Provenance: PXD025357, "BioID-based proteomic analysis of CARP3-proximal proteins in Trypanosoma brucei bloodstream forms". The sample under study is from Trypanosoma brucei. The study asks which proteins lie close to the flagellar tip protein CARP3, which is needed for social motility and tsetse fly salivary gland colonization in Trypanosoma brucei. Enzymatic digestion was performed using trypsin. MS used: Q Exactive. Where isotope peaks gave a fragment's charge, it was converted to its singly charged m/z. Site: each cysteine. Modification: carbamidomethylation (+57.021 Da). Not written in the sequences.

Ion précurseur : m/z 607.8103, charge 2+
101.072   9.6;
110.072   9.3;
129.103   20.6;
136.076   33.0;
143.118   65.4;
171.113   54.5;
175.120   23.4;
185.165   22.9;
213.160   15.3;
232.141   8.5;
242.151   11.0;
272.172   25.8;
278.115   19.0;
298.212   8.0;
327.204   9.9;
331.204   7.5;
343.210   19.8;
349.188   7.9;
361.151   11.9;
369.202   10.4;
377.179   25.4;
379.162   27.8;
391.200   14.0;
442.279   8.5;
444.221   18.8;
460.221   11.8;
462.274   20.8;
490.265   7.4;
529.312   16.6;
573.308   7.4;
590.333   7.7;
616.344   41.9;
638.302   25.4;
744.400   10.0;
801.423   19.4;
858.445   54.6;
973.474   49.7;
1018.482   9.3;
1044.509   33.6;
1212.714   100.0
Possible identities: {"GLADGGQSSVAPR": "firm"}
Modified residues: none
Elemental formula: C49H83N17O19
Monoisotopic mass: 1213.6051 Da
Error: +0.8 ppm
Explained intensity: 49%
Precursor neutral mass: 1213.606 Da
Residues whose order the peaks leave open: G1-L2
Assignments: 101.072 is imm Q | 143.118 is a2 | 171.113 is b2 | 175.120 is y1 | 242.151 is b3 | 272.172 is y2 | 343.210 is y3 | 442.279 is y4 | 529.312 is y5 | 616.344 is y6 | 744.400 is y7 | 801.423 is y8 | 858.445 is y9 | 973.474 is y10 | 1044.509 is y11